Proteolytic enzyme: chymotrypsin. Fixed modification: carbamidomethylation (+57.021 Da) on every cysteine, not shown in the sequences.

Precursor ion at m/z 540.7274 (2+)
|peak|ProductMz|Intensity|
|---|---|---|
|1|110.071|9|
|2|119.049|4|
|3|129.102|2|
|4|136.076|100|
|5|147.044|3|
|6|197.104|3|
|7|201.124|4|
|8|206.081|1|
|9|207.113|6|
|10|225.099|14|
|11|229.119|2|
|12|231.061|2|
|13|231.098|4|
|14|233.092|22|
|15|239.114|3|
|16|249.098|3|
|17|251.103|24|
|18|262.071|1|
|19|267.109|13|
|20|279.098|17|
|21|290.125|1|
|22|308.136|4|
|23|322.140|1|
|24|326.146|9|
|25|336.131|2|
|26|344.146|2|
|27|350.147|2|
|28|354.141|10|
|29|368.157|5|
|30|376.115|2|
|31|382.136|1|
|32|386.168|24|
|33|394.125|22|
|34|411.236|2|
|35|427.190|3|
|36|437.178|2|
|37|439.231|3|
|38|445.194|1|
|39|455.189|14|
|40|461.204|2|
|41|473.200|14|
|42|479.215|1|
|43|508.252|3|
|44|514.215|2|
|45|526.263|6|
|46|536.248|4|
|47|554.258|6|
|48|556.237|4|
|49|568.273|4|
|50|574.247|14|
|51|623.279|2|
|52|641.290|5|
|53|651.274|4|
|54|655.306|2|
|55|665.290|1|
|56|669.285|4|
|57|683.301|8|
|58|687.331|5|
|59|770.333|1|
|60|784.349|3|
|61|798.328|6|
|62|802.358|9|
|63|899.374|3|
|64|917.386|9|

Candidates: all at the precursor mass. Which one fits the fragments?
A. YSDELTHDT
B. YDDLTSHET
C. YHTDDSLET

(B)

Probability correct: 0.99
Interpreted peaks:
386.168,y3
473.200,y4
574.247,y5
687.331,y6
802.358,y7
917.386,y8
279.098,b2
394.125,b3
231.098,y2-H2O
368.157,y3-H2O
455.189,y4-H2O
556.237,y5-H2O
784.349,y7-H2O
899.374,y8-H2O
376.115,b3-H2O
251.103,a2
197.104,internal SH-CO
201.124,internal DL-CO
225.099,internal SH
229.119,internal DL
231.061,internal DD
239.114,internal HE-CO
249.098,internal HE-H2O
267.109,internal HE
308.136,internal TSH-H2O
326.146,internal TSH
336.131,internal SHE-H2O
344.146,internal DDL
354.141,internal SHE
439.231,internal LTSH
445.194,internal DDLT
110.071,immonium H
136.076,immonium Y